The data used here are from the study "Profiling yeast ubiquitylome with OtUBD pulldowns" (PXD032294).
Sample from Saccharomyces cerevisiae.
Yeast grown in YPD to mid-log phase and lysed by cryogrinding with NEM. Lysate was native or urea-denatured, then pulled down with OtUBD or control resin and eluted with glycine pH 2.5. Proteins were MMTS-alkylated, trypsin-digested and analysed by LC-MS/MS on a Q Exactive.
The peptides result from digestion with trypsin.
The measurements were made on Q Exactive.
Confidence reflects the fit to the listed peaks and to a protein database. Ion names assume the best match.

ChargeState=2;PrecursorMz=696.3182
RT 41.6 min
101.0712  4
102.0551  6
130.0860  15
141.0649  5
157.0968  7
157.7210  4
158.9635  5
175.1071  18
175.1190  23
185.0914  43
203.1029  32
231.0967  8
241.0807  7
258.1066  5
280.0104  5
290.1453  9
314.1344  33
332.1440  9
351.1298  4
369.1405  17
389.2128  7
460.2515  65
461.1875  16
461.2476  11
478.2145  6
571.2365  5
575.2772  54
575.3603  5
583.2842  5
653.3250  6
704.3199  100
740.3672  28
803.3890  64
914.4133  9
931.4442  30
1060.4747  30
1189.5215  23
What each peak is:
- Imm-E, 102.0551
- y1-17, 130.0860
- a2, 175.1071
- b2-18, 185.0914
- b2, 203.1029
- b3-18, 314.1344
- b3, 332.1440
- y9, 1060.4747
- y10, 1189.5215
Assignment: TTENDSPNKEEK
Est. probability: 0.60
Neutral mass: 1390.622 Da